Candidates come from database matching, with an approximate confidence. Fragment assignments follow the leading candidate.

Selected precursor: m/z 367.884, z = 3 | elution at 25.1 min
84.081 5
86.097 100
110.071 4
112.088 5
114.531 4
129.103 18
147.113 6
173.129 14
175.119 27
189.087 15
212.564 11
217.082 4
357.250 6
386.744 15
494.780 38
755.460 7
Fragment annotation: {"175.119": "y1 +R", "386.744": "y7++", "494.780": "y9++ +SE", "755.460": "y7-NH3", "173.129": "a2", "189.087": "internal SE-CO", "217.082": "internal SE", "86.097": "L/I immonium", "112.088": "R-NH3 immonium"}
Hits:
* ISEGATLVRR	90%
Formula: C46H84N16O15
Monoisotopic mass: 1100.6302 Da
Intensity explained: 81%
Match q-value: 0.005
Neutral mass: 1100.630 Da
Stretches of unproven order: S2-E3, G4-R9

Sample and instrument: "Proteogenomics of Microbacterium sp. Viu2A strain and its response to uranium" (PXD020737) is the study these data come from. The analysed material came from Microbacterium sp. Experimental condition: strain: Viu2A. Enzyme: trypsin. Instrument: Q Exactive HF.